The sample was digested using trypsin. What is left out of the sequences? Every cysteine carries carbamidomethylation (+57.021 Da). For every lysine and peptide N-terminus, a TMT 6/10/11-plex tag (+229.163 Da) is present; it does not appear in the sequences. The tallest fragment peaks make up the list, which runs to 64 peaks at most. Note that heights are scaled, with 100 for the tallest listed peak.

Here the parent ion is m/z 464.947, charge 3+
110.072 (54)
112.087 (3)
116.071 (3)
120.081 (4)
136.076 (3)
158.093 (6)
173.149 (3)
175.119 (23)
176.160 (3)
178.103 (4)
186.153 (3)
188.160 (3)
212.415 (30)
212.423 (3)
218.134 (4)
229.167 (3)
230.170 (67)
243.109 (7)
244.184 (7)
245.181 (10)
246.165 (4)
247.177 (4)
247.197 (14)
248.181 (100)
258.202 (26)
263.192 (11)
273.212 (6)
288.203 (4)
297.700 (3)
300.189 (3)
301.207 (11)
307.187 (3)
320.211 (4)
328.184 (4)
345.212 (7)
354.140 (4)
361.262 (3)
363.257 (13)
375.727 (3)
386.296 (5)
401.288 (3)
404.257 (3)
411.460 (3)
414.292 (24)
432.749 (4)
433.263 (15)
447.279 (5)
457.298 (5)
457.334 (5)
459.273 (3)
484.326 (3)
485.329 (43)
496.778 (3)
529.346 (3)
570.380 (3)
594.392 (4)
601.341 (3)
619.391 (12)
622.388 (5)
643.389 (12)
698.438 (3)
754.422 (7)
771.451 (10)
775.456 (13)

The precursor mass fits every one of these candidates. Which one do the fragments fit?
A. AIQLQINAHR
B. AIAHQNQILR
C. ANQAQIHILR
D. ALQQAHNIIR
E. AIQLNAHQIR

It is B, AIAHQNQILR.

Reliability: 99%
Ion assignments: 110.072 imm H; 112.087 imm R-NH3; 158.093 y1-NH3; 175.119 y1; 230.170 whole tag; 273.212 a1; 288.203 y2; 301.207 b1; 375.727 b5++; 386.296 a2; 401.288 y3; 414.292 b2; 432.749 b6++; 457.334 a3; 459.273 prec-NH3+++; 485.329 b3; 496.778 b7++; 529.346 y4; 594.392 a4; 622.388 b4; 643.389 y5; 754.422 y6-NH3; 771.451 y6